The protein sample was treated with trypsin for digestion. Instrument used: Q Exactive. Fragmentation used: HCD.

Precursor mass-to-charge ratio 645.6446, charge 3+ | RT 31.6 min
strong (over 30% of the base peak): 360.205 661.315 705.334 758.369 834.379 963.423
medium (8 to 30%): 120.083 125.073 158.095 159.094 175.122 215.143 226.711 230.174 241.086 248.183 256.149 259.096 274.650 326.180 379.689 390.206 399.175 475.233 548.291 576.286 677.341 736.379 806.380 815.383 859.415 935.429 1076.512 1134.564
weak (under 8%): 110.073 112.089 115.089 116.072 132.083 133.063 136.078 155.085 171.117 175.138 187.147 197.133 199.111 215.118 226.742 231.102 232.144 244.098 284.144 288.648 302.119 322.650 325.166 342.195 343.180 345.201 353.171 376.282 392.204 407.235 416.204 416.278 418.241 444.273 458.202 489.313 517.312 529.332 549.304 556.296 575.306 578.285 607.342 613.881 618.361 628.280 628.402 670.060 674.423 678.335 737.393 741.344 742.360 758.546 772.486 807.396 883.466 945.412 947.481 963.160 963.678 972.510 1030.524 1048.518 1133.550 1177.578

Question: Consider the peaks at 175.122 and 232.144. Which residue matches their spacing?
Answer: That is a gap of 57.022, so it matches glycine (G) (residue mass 57.021).

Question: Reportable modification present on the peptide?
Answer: Yes. Modification(s): a TMT 6/10/11-plex tag on the N-terminus and carbamidomethylation on C1.

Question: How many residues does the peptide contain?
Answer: The peptide has 13 residues.

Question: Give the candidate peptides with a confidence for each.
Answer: (+229.16)-C(+57.02)WEEEITPWDQGR
Probability correct: 0.99
Competing matches: none

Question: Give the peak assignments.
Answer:
mz,ion
175.122,y1
232.144,y2
360.205,y3
475.233,y4
661.315,y5
758.369,y6
379.689,y6++
859.415,y7
972.510,y8
390.206,b1
576.286,b2
705.334,b3
834.379,b4
963.423,b5
1076.512,b6
158.095,y1-NH3
215.118,y2-NH3
342.195,y3-H2O
343.180,y3-NH3
458.202,y4-NH3
322.650,y5-NH3++
741.344,y6-NH3
945.412,b5-H2O
548.291,a2
677.341,a3
806.380,a4
935.429,a5
1048.518,a6
171.117,internal-TP-CO
187.147,internal-IT-CO
197.133,internal-IT-H2O
199.111,internal-TP
215.143,internal-IT
231.102,internal-EE-CO
241.086,internal-EE-H2O
244.098,internal-DQ
256.149,internal-PW-CO
259.096,internal-EE
284.144,internal-PW
302.119,internal-WD
399.175,internal-PWD
112.089,immonium R-NH3
159.094,immonium W
230.174,whole tag
678.335,a3 isotope
742.360,y6-NH3 isotope
807.396,a4 isotope

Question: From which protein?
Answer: Thiocyanate methyltransferase 1 (HOL1, Q0WP12), residues 39 to 51 (not unique: other genes encoding it, 1).

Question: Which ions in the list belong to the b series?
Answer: b1, b2, b3, b4, b5 and b6.

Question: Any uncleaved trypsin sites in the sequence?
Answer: None were missed.